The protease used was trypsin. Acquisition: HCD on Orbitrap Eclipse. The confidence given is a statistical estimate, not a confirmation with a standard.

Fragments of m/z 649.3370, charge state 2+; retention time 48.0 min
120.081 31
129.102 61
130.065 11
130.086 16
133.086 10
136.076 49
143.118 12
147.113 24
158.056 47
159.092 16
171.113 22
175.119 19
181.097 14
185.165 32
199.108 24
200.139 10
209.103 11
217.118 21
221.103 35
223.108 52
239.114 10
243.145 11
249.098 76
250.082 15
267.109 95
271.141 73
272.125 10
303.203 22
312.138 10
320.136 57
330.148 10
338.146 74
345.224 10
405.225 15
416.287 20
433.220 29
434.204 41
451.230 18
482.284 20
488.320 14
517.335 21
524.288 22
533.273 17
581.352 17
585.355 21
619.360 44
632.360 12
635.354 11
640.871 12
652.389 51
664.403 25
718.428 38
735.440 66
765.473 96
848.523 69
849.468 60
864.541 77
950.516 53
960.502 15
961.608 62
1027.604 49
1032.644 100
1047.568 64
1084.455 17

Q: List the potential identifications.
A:
1) SYPTMVMISLR: 99%

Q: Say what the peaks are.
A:
| m/z | ion |
|---|---|
| 175.119 | y1 |
| 488.320 | y4 |
| 619.360 | y5 |
| 718.428 | y6 |
| 849.468 | y7 |
| 950.516 | y8 |
| 1047.568 | y9 |
| 524.288 | y9++ |
| 330.148 | b3-H2O |
| 223.108 | a2 |
| 136.076 | immonium Y |
Probably mixed in: EHALLAFTLGVK [z=2] - y1 147.113, b2 267.109, y3 303.203, b3 338.146, y4 416.287, b4 451.230, y5 517.335, b6 635.354, y6 664.403, y7 735.440, y8 848.523, y9 961.608, y10 1032.644